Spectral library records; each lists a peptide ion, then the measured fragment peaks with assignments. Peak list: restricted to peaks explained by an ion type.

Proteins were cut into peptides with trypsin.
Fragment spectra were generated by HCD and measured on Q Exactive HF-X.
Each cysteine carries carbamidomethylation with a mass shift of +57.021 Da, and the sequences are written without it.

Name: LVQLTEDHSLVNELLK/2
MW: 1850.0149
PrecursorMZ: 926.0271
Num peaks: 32
101.073 100 imm. Q
129.104 45 y1-H2O
130.088 34 y1-NH3
147.115 73 y1
185.167 41 a2
187.147 61 internal LT-CO
201.126 15 internal SL
213.163 36 b2
215.142 34 internal LT
228.137 26 internal VQ
242.153 16 internal QL
260.200 47 y2
341.223 97 b3
373.285 18 y3
616.378 25 y5
715.443 14 y6
739.888 23 b13²⁺
755.921 21 y13²⁺
810.934 15 y14-H2O²⁺
811.440 44 y14-NH3²⁺
819.947 35 y14²⁺
915.570 22 y8
917.027 21 prec-H2O²⁺
917.518 34 prec-NH3²⁺
1023.527 17 b9
1052.622 21 y9
1167.658 20 y10
1235.682 20 b11
1296.699 20 y11
1397.738 31 y12
1478.775 15 b13
1510.836 16 y13
Certainty: secure

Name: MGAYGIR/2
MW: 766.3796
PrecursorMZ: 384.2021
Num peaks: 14
104.055 74 imm. M
136.077 8 imm. Y
158.095 4 y1-NH3
161.077 8 a2
175.121 23 y1
189.072 28 b2
260.110 10 b3
328.203 4 y3-NH3
345.229 17 y3
349.154 4 internal GAYG
491.269 4 y4-NH3
508.294 24 y4
579.332 24 y5
636.354 100 y6
Certainty: secure

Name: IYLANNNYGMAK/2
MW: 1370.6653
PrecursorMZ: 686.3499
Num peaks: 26
129.104 12 y1-H2O
130.088 5 y1-NH3
136.078 55 imm. Y
147.115 12 y1
157.136 6 internal LA-CO
185.131 7 internal LA
200.142 9 y2-H2O
201.126 2 y2-NH3
218.153 9 y2
249.163 100 a2
277.158 79 b2
348.196 4 internal YLA
349.196 4 y3
390.244 14 b3
406.218 14 y4
548.273 3 y10²⁺
569.281 9 y5
683.327 8 y6
797.370 9 y7
894.387 5 y8-NH3
911.414 28 y8
965.433 6 y9-NH3
982.453 48 y9
1078.509 6 y10-NH3
1095.539 40 y10
1258.608 7 y11
Certainty: secure